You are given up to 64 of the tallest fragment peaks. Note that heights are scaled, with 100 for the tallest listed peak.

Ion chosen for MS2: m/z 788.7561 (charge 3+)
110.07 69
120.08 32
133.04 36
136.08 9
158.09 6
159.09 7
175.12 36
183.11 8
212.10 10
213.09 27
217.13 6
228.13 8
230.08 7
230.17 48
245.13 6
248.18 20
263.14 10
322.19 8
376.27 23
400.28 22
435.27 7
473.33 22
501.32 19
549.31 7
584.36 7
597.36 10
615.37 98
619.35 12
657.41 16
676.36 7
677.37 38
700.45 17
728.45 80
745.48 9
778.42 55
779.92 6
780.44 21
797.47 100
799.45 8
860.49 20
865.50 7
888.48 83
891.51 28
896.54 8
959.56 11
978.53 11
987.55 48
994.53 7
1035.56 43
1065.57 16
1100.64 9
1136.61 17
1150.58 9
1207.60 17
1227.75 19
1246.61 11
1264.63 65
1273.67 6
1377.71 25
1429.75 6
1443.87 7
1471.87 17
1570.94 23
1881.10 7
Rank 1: [TMT6plex]-GITNLC[Carbamidomethyl]VIGGDGSLTGANIFR
Posterior probability: 0.90
Alternatives: [TMT6plex]-GITNLC[Carbamidomethyl]VIGGDGSLTGANLFR 0.10
These differ only by I and L, which have the same mass.
PTMs: a TMT 6/10/11-plex tag on the N-terminus and carbamidomethylation on C6
Precursor mass error: -0.2 ppm
Explained intensity: 64%
Backbone bonds with an ion: 18 of 20
Explained peaks for the first candidate: 175.12 [y1], 322.19 [y2], 435.27 [y3], 549.31 [y4], 677.37 [y6], 778.42 [y7], 891.51 [y8], 978.53 [y9], 1035.56 [y10], 1150.58 [y11], 1207.60 [y12], 1264.63 [y13], 1377.71 [y14], 400.28 [b2], 501.32 [b3], 615.37 [b4], 728.45 [b5], 888.48 [b6], 987.55 [b7], 1100.64 [b8], 158.09 [y1-NH3], 1246.61 [y13-H2O], 597.36 [b4-H2O], 473.33 [a3], 700.45 [a5], 860.49 [a6], 959.56 [a7], 228.13 [int. NL], 230.08 [int. GGD], 120.08 [immonium F], 133.04 [immonium C(cam)], 230.17 [tag ion]

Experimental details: Biological source: Homo sapiens. Sample details: material: esophageal biopsy; multiplexed: Barrett's esophagus, paired adjacent normal and non-Barrett's control biopsies. Digestion was done with trypsin. Run on Q Exactive HF-X. Where isotope peaks gave a fragment's charge, it was converted to its singly charged m/z.